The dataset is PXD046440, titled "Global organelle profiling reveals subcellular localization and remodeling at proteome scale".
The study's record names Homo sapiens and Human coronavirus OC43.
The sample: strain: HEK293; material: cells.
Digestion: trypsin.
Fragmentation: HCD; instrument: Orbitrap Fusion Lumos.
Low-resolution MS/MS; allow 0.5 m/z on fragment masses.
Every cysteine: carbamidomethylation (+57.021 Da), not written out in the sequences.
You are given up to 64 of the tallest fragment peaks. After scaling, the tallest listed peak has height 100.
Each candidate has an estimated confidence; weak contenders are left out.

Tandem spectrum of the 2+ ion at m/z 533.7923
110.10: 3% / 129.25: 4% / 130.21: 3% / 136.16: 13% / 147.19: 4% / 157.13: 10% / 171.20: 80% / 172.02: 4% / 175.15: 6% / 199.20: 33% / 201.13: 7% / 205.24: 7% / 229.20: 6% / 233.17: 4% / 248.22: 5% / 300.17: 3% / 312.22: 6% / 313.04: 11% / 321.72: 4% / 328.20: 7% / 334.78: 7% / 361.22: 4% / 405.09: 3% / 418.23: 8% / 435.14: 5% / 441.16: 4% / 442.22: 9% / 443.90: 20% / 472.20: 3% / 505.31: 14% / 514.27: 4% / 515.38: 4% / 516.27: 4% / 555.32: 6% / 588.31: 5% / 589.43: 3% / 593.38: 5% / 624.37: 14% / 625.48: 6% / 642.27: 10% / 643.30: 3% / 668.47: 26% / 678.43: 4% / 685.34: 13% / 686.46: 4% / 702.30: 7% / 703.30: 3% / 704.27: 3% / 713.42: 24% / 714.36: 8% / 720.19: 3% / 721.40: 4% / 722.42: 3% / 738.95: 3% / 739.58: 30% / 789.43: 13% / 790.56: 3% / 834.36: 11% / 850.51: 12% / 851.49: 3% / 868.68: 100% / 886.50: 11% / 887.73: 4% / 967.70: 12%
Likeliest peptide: VVEAYSGLTK, confident, 99%
Modifications: none
Formula: C48H79N11O16
Calculated mass: 1065.5706 Da
Mass error: -0.5 ppm
Share of listed intensity explained: 54%
Bonds covered: 9 of 9
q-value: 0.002
Protein: ATP-dependent RNA helicase A (DHX9, Q08211)
Protein positions: 255-264
Organism: Homo sapiens
Peptide ends: one end was not made by the enzyme
Order taken from the database: none
Assigned peaks: 129.25 = y1-18, 136.16 = Y immonium, 147.19 = y1, 171.20 = a2, 199.20 = b2, 248.22 = y2, 300.17 = a3, 328.20 = b3, 361.22 = y3, 418.23 = y4, 505.31 = y5, 668.47 = y6, 678.43 = a7, 721.40 = y7-18, 739.58 = y7, 850.51 = y8-18, 868.68 = y8, 967.70 = y9